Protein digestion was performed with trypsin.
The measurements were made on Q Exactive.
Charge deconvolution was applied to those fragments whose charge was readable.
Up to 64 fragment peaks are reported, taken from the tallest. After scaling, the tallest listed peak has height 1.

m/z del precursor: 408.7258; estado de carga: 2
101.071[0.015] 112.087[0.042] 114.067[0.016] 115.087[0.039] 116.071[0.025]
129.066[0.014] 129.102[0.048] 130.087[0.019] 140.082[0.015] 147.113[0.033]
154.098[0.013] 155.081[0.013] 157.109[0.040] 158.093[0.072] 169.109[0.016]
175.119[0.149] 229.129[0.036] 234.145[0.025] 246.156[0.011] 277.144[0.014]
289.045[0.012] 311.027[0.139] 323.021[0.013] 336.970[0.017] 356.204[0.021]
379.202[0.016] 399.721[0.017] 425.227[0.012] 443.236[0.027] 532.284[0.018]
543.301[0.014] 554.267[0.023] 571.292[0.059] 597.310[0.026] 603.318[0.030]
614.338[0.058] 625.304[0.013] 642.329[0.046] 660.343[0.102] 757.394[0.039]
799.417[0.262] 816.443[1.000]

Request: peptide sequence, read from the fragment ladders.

Converting the precursor at m/z 408.7258 (2+) to neutral mass gives 815.437 Da.

Here is the y series, read from the C-terminus and starting from water plus a proton (19.018):
y1 175.119: +156.101 = R
y2 246.156: +71.037 = A
y? 532.284: +286.128 = a gap (residues unknown)
y? 603.318: +71.034 = A
y? 660.343: +57.025 = G
How far from the last y ion to MH+? 156.10 = R

With a proton (1.007) as the starting point, the b ladder from the N-terminus reads:
b? 356.204: +355.197 = a gap (residues unknown)
b? 443.236: +87.032 = S
b? 571.292: +128.056 = Q
b? 642.329: +71.037 = A
Last b ion to whole peptide (MH+, less water): 156.10 = R

Given the precursor mass, the b ion at 356.204 and the y ion at 532.284 break bonds that are 71.04 apart: A

Sequence matched: RGAASQAR (theoretical mass 815.436 Da).

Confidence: 99%
What each peak is: parent at 816.443; y_1 at 175.119; y_7 at 660.343; y_1-NH3 at 158.093; b_6 at 571.292; a_7 at 614.338; b_7 at 642.329; imm(R-NH3) at 112.087; y_1-H2O at 157.109; y_2-NH3 at 229.129; y_6 at 603.318; b_5 at 443.236; b_6-NH3 at 554.267; b_4 at 356.204; y_5 at 532.284; parent-H2O++ at 399.721; imm(Q) at 101.071; b_6-H2O++ at 277.144; a_6 at 543.301; b_7-NH3 at 625.304; b_5-H2O at 425.227; y_2 at 246.156